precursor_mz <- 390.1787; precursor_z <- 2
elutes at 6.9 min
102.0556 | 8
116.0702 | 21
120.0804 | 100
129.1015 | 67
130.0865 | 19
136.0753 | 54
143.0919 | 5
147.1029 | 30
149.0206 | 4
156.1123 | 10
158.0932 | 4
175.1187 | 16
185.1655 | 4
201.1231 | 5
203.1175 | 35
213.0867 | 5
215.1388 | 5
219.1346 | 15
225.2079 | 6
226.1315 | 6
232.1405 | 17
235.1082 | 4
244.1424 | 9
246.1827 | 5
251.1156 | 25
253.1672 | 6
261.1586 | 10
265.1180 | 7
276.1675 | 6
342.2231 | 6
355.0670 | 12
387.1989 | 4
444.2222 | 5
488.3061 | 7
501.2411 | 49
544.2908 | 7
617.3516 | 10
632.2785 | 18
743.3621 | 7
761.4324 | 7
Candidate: FMGPDGR 98%
Formula: C33H50N10O10S
Calculated monoisotopic mass: 778.3432 Da
Error: -0.5 ppm
Backbone bonds with an ion: 5 of 6
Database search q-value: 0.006
Measured neutral mass: 778.343 Da
Stretches of unproven order: P4-D5
Interpreted peaks: 120.0804 [imm(F)]; 158.0932 [y1-NH3]; 175.1187 [y1]; 232.1405 [y2]; 444.2222 [y4]; 501.2411 [y5]; 632.2785 [y6]

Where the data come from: Proteins were subjected to digestion with trypsin.